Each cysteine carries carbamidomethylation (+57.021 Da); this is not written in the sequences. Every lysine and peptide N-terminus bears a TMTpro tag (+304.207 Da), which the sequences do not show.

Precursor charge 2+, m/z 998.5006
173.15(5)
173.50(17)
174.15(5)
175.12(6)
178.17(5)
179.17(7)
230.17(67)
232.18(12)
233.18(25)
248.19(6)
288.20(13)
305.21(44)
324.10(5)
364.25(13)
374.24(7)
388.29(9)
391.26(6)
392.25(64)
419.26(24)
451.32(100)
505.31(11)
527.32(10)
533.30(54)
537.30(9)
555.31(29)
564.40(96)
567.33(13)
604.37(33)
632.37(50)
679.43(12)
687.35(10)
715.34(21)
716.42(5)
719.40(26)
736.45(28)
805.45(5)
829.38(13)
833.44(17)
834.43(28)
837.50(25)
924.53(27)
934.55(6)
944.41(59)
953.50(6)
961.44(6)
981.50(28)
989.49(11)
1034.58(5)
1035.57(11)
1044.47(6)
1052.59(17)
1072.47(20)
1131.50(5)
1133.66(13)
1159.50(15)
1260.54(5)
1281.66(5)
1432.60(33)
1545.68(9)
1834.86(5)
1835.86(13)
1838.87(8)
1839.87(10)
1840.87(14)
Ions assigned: y1 = 451.32, y2 = 564.40, y3 = 679.43, y4 = 736.45, y5 = 837.50, y6 = 924.53, y7 = 1052.59, y9 = 1281.66, b1 = 392.25, b2 = 555.31, b3 = 715.34, b4 = 829.38, b5 = 944.41, b6 = 1072.47, b7 = 1159.50, b8 = 1260.54, b10 = 1432.60, b11 = 1545.68, y7-H2O = 1034.58, y7-NH3 = 1035.57, b2-H2O = 537.30, a1 = 364.25, a2 = 527.32, a3 = 687.35, a6 = 1044.47, a7 = 1131.50, precursor-H2O++ = 989.49, int. YC = 324.10, tag ion = 305.21
Leading candidate: SYCNDQSTGDIK
ID confidence: 99%
Elemental formula: C71[13C]14H136N18[15N]4O30S
Calculated monoisotopic mass: 1994.9865 Da
Error: +0.1 ppm
Explained intensity: 56%
Bonds covered: 11 of 11
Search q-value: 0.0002
Order not shown by the fragments: none

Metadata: Sample from Rattus norvegicus. Conditions of this sample: material: whole brain. For digestion, trypsin was used. Spectra were acquired by HCD fragmentation; the instrument was Orbitrap Fusion.